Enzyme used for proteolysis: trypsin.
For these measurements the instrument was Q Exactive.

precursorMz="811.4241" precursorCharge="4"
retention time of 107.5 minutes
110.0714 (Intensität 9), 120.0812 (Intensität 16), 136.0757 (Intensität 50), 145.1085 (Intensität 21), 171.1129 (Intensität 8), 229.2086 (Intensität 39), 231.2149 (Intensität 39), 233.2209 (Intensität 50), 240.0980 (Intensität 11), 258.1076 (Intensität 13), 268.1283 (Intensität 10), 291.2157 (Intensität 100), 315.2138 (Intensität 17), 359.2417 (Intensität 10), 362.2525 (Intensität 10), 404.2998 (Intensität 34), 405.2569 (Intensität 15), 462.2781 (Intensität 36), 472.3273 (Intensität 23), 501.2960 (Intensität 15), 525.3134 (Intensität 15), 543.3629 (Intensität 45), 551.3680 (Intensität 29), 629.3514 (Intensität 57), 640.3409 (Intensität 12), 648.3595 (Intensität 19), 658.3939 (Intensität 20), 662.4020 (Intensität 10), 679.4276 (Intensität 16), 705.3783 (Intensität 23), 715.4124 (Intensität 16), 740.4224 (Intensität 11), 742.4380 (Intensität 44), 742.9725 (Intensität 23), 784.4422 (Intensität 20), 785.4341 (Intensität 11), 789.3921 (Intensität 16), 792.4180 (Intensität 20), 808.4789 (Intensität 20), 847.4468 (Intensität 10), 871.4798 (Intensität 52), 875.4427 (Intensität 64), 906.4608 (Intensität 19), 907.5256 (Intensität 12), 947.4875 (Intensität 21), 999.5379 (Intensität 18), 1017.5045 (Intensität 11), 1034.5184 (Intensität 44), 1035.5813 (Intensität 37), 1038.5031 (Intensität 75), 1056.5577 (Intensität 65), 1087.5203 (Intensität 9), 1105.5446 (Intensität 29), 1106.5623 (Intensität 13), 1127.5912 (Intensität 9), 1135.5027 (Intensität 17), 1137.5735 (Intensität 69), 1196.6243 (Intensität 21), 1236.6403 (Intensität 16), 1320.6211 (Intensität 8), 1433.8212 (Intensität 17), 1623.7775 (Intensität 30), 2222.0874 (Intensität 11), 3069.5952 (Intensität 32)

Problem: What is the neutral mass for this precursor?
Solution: 3241.667 Da = 4 × (m/z − 1.00728).

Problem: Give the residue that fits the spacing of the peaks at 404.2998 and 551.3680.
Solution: Measured gap 147.0682 versus residue mass 147.0684: a match to phenylalanine (F).

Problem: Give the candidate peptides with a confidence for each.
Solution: {"[iTRAQ4plex]-TLLAN[Deamidated]GC[Carbamidomethyl]YVVAEGANMPSTLGAVEQFIK[iTRAQ4plex]": "99%"}

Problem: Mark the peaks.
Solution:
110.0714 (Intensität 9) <unassigned>, 120.0812 (Intensität 16) <F immonium>, 136.0757 (Intensität 50) <Y immonium>, 145.1085 (Intensität 21) <intact tag>, 171.1129 (Intensität 8) <int. VA>, 229.2086 (Intensität 39) <unassigned>, 231.2149 (Intensität 39) <unassigned>, 233.2209 (Intensität 50) <unassigned>, 240.0980 (Intensität 11) <int. EQ-H2O>, 258.1076 (Intensität 13) <int. EQ>, 268.1283 (Intensität 10) <unassigned>, 291.2157 (Intensität 100) <y1>, 315.2138 (Intensität 17) <unassigned>, 359.2417 (Intensität 10) <b2>, 362.2525 (Intensität 10) <unassigned>, 404.2998 (Intensität 34) <y2>, 405.2569 (Intensität 15) <unassigned>, 462.2781 (Intensität 36) <unassigned>, 472.3273 (Intensität 23) <b3>, 501.2960 (Intensität 15) <unassigned>, 525.3134 (Intensität 15) <unassigned>, 543.3629 (Intensität 45) <b4>, 551.3680 (Intensität 29) <y3>, 629.3514 (Intensität 57) <unassigned>, 640.3409 (Intensität 12) <unassigned>, 648.3595 (Intensität 19) <unassigned>, 658.3939 (Intensität 20) <b5>, 662.4020 (Intensität 10) <y4-NH3>, 679.4276 (Intensität 16) <y4>, 705.3783 (Intensität 23) <unassigned>, 715.4124 (Intensität 16) <b6>, 740.4224 (Intensität 11) <unassigned>, 742.4380 (Intensität 44) <unassigned>, 742.9725 (Intensität 23) <unassigned>, 784.4422 (Intensität 20) <unassigned>, 785.4341 (Intensität 11) <unassigned>, 789.3921 (Intensität 16) <unassigned>, 792.4180 (Intensität 20) <unassigned>, 808.4789 (Intensität 20) <unassigned>, 847.4468 (Intensität 10) <a7>, 871.4798 (Intensität 52) <unassigned>, 875.4427 (Intensität 64) <b7>, 906.4608 (Intensität 19) <unassigned>, 907.5256 (Intensität 12) <unassigned>, 947.4875 (Intensität 21) <unassigned>, 999.5379 (Intensität 18) <unassigned>, 1017.5045 (Intensität 11) <unassigned>, 1034.5184 (Intensität 44) <unassigned>, 1035.5813 (Intensität 37) <unassigned>, 1038.5031 (Intensität 75) <b8>, 1056.5577 (Intensität 65) <unassigned>, 1087.5203 (Intensität 9) <unassigned>, 1105.5446 (Intensität 29) <unassigned>, 1106.5623 (Intensität 13) <unassigned>, 1127.5912 (Intensität 9) <unassigned>, 1135.5027 (Intensität 17) <unassigned>, 1137.5735 (Intensität 69) <b9>, 1196.6243 (Intensität 21) <unassigned>, 1236.6403 (Intensität 16) <b10>, 1320.6211 (Intensität 8) <unassigned>, 1433.8212 (Intensität 17) <y12>, 1623.7775 (Intensität 30) <unassigned>, 2222.0874 (Intensität 11) <unassigned>, 3069.5952 (Intensität 32) <unassigned>